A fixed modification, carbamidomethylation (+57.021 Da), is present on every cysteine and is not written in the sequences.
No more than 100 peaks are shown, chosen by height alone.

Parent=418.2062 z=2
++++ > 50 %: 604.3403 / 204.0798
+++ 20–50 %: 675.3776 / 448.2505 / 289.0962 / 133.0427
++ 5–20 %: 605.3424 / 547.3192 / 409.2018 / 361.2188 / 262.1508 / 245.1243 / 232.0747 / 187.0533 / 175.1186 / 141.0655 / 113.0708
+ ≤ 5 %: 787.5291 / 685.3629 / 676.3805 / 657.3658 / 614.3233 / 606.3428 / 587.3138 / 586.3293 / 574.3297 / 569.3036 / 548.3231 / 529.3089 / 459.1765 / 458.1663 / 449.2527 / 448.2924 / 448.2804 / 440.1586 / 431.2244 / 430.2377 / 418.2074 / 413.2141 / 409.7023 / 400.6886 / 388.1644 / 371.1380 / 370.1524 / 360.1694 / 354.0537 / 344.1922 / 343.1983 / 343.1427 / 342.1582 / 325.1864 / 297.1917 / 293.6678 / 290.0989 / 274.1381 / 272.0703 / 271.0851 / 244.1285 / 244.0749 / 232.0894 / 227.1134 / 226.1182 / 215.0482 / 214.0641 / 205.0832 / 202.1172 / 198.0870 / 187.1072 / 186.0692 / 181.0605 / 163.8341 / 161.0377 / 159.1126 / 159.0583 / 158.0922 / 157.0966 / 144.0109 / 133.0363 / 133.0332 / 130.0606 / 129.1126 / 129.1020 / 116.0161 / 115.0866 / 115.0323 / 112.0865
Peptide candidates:
1. CAGVSVSR - 0.99
PTMs: only the fixed ones
Molecular formula: C32H58N12O12S
Calculated mass: 834.4018 Da
Precursor mass error: -4.7 ppm
Explained intensity: 83%
Cleavages seen: 7 of 7
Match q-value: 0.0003
Peak assignments: 604.34 (y6), 204.08 (a2), 448.25 (y4), 675.38 (y7), 133.04 (a1), 289.10 (b3), 232.07 (b2), 547.32 (y5), 605.34 (y6 M+1), 175.12 (y1), 245.12 (y2-NH3), 409.20 (precursor-H2O²⁺), 361.22 (y3), 262.15 (y2), 129.10 (GV-CO internal), 586.33 (y6-H2O), 449.25 (y4 M+1), 676.38 (y7 M+1), 244.13 (GVS internal), 158.09 (y1-NH3), 360.17 (a4), 587.31 (y6-NH3), 187.11 (VS internal), 431.22 (y4-NH3), 205.08 (a2 M+1), 344.19 (y3-NH3), 214.06 (b2-H2O), 226.12 (GVS-H2O internal), 430.24 (y4-H2O), 271.09 (b3-H2O), 159.11 (VS-CO internal), 388.16 (b4), 112.09 (imm. R-NH3), 548.32 (y5 M+1), 157.10 (GV internal), 657.37 (y7-H2O), 409.70 (precursor-H2O²⁺ M+1), 370.15 (b4-H2O), 529.31 (y5-H2O), 290.10 (b3 M+1), 606.34 (y6 M+2), 293.67 (y6-H2O²⁺), 343.20 (GVSV internal), 274.14 (SVS internal), 129.11 (imm. R), 418.21 (precursor²⁺)

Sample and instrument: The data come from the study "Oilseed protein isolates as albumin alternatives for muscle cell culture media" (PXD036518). Sample conditions: organism: Brassica napus; material: rapeseed protein isolate; extract: alkaline extraction, acid precipitation, soluble at pH 7.2, ultrafiltration 3 kDa. Digested with trypsin. How were the spectra acquired? On Orbitrap Exploris 480, using HCD.